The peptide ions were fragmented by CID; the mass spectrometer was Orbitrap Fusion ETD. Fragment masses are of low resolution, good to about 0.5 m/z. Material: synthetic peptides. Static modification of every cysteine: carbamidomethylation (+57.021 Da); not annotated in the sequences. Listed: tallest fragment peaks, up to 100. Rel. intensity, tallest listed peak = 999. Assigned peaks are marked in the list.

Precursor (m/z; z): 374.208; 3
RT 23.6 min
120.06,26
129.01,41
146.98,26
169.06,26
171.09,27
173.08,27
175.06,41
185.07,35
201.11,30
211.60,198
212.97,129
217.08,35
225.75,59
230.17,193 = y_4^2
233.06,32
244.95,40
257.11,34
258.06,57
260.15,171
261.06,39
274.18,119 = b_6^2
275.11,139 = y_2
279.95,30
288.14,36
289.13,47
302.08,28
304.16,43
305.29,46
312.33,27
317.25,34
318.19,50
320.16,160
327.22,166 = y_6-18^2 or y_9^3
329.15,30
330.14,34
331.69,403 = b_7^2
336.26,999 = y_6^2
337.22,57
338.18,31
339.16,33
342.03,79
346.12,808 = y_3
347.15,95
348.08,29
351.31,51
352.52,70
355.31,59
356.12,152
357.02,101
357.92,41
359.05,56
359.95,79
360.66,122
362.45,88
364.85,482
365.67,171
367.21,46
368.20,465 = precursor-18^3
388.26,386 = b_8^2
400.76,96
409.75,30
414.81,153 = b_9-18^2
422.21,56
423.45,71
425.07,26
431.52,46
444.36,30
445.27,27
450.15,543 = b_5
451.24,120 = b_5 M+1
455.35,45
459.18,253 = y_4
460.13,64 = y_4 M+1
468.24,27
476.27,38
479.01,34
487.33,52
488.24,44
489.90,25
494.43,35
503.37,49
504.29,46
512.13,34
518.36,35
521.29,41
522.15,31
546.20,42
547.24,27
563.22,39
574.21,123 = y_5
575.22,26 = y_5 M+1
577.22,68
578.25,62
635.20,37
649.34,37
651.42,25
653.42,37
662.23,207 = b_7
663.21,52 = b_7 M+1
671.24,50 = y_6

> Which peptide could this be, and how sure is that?
AAHGIPDLAQK (very high)

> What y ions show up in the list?
y2, y3, y4, y5 and y6.

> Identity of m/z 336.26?
That peak, m/z 336.26, is y_6^2: the last 6 residues (PDLAQK), charge 2+.

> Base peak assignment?
The ion y_6^2 gives the peak at m/z 336.26; it corresponds to the last 6 residues (PDLAQK), charge 2+.